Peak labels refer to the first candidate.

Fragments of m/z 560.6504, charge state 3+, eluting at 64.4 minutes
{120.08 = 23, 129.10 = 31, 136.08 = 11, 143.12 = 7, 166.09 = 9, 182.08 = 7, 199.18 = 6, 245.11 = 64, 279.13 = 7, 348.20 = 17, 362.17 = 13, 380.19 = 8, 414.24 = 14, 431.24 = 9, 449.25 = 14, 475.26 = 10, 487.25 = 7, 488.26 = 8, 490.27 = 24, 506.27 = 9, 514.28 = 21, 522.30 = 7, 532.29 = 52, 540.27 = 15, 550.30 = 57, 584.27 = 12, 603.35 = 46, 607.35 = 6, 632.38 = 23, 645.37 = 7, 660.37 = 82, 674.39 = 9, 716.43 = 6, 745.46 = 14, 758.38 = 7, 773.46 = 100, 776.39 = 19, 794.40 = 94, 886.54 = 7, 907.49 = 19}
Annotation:
245.11,y(2)
584.27,y(5)
794.40,y(7)
907.49,y(8)
414.24,b(4)
660.37,b(6)
773.46,b(7)
886.54,b(8)
776.39,y(7)-H2O
143.12,a(2)
632.38,a(6)
745.46,a(7)
348.20,internal-PLH
362.17,internal-DFV
449.25,internal-PLHT
475.26,internal-DFVI
490.27,internal-VKDF
550.30,internal-PLHTT
120.08,imm F
Top hit: AVKDFVIIPLHTTPE 90%
PTMs: none
Calculated monoisotopic mass: 1678.9294 Da
Share of listed intensity explained: 68%
Bond coverage: 6 of 14
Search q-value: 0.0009
Species: Homo sapiens
Observed mass: 1678.929 Da
Order not fixed by the main ion series: A1-D4, F5-V6, P9-L10, H11-T13, P14-E15

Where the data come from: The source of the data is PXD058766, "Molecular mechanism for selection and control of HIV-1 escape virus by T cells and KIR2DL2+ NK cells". The study's record names Homo sapiens and Human immunodeficiency virus 1. HLA class I-peptide complexes immunoprecipitated with W6/32 from infected cells, acid-eluted, RP-HPLC pre-fractionated into odd/even pools; nanoLC C18 60 min gradient, Q Exactive HF-X DDA, HCD. Recorded for this sample: strain: CD4.221-C*12:02; material: B lymphoblastoid cells; treatment: HIV-1 NL4-3 PolV472A infection; genotype: virus Pol V472A mutant; time: 3 days post infection; extract: HLA class I peptides (W6/32 immunoprecipitation); fraction: even fraction pool. A protease was not used on the sample before the peptides were measured.